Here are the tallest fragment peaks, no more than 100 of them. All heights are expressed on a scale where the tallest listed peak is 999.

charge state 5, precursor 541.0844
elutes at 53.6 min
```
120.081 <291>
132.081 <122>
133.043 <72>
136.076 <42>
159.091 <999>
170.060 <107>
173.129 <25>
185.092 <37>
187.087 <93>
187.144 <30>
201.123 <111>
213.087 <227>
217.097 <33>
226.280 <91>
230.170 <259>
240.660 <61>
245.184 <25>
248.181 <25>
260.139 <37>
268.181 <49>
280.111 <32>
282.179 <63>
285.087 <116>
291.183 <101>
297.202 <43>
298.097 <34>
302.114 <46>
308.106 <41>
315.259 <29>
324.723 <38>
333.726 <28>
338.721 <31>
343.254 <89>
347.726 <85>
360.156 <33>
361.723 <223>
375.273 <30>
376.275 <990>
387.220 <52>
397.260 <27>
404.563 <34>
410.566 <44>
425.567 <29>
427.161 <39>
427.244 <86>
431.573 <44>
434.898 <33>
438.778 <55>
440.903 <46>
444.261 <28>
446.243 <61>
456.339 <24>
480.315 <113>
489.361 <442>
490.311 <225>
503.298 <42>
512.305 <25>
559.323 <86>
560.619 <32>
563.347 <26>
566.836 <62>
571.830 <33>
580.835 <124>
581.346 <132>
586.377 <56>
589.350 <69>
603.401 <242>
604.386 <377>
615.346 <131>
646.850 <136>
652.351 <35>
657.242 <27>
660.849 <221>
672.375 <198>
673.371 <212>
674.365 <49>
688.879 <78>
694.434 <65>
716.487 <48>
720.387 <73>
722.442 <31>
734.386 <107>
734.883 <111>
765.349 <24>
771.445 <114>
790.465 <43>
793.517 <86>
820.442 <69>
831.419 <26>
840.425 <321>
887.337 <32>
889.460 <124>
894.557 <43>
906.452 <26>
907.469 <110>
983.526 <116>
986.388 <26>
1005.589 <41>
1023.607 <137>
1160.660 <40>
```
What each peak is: 376.275 -> y1 +K[+229.1629], 489.361 -> y2 +I, 245.184 -> y2++, 604.386 -> y3 +D, 790.465 -> y4 +W, 343.254 -> b1 +[+229.1629]-L, 480.315 -> b2 +H, 240.660 -> b2++, 291.183 -> b3++ +T, 347.726 -> b4++ +L, 793.517 -> b5 +V, 397.260 -> b5++, 894.557 -> b6 +T, 1023.607 -> b7 +E, 512.305 -> b7++, 1160.660 -> b8 +H, 580.835 -> b8++, 660.849 -> b9++ +C[+57.0215], 440.903 -> b9+++, 734.386 -> b10++ +F, 840.425 -> b12++ +PD, 560.619 -> b12+++, 586.377 -> y3-H2O, 387.220 -> y4-NH3++, 563.347 -> b3-H2O, 282.179 -> b3-H2O++, 338.721 -> b4-H2O++, 438.778 -> b6-H2O++, 1005.589 -> b7-H2O, 503.298 -> b7-H2O++, 571.830 -> b8-H2O++, 831.419 -> b12-H2O++, 315.259 -> a1, 173.129 -> int. VT-CO, 185.092 -> int. PD-CO, 201.123 -> int. VT, 213.087 -> int. PD, 280.111 -> int. C[+57.0215]F-CO, 298.097 -> int. HC[+57.0215], 302.114 -> int. WD, 308.106 -> int. C[+57.0215]F, 360.156 -> int. FPD, 120.081 -> imm. F, 133.043 -> imm. C(cam), 159.091 -> imm. W, 230.170 -> whole tag, 734.883 -> b10++ iso1
Peptide: [+229.1629]-LHTLVTEHC[+57.0215]FPDMTWDIK[+229.1629], 99%
Modified residues: a TMT 6/10/11-plex tag on the N-terminus, carbamidomethylation on C9 and a TMT 6/10/11-plex tag on K18
Molecular formula: C117[13C]8H191N27[15N]2O33S2
Theoretical neutral mass: 2700.3810 Da
Share of listed intensity explained: 61%
Bonds covered: 15 of 17
Organism: Homo sapiens
Measured neutral mass: 2700.386 Da
Residues whose order the peaks leave open: P11-D12, M13-T14

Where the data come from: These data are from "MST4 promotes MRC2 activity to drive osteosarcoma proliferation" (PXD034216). Species sampled: Homo sapiens. Experimental condition: strain: SaOS-2; material: osteosarcoma cells; tmt mix: MST4 overexpression and empty vector control, three replicates each. Peptides were generated by digestion with trypsin. The spectra come from Orbitrap Fusion, and fragmentation was by HCD.